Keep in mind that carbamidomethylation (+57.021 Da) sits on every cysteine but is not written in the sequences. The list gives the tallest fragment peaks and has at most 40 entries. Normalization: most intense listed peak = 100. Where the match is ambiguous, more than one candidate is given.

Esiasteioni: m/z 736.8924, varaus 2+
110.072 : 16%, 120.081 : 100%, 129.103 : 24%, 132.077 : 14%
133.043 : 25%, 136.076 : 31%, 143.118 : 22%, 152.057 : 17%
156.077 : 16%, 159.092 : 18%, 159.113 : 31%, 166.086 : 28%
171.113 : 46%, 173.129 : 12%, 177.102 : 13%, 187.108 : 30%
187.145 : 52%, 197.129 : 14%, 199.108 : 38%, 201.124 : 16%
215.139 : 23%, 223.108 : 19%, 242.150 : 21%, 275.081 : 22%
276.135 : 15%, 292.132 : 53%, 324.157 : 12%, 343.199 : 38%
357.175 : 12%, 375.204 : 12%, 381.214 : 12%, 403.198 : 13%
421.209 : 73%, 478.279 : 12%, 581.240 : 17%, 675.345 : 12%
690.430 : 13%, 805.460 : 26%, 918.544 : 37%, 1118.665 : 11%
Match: SVLDAAQIVGLNCL
Assignment confidence: tentative
Precursor neutral mass: 1471.770 Da
Peak labels: 292.132 [y2], 159.113 [a2], 187.108 [b2], 133.043 [imm. C(cam)], 675.345 [y6]

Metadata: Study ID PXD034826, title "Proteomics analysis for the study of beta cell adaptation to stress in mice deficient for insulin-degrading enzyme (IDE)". The material is from Mus musculus. Sample details: strain: NOD; material: pancreatic islets. Digestion protease: trypsin. MS/MS acquired on timsTOF. The peak lists were processed by MaxQuant, which moves fragments of known charge to their 1+ m/z.